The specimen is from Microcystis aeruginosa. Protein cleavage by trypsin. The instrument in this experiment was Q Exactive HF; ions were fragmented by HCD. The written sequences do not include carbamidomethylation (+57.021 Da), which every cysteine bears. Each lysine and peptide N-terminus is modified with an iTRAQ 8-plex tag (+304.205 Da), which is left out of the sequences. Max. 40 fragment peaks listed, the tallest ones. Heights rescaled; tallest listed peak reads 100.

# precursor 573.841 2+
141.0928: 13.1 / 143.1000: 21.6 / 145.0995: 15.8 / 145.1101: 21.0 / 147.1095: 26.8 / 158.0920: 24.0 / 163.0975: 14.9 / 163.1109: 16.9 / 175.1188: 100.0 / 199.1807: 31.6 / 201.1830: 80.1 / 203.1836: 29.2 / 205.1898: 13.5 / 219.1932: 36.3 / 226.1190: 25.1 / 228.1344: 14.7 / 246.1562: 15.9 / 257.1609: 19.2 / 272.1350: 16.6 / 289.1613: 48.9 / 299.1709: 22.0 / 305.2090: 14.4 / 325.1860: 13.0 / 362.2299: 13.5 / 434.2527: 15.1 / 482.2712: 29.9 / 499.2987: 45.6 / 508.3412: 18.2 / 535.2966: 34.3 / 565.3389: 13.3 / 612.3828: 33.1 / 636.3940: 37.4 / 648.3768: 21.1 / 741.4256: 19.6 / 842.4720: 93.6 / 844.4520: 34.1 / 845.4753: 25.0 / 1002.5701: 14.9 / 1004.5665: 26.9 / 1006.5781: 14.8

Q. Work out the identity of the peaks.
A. [(175.12, "y1 +R"), (499.30, "y5"), (612.38, "y6 +I"), (741.43, "y7 +E"), (158.09, "y1-NH3"), (257.16, "y2-NH3"), (482.27, "y5-NH3"), (226.12, "internal-PGA"), (228.13, "internal-GAV"), (325.19, "internal-PGAV")]

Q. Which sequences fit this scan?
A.
1) TEIPGAVR: very high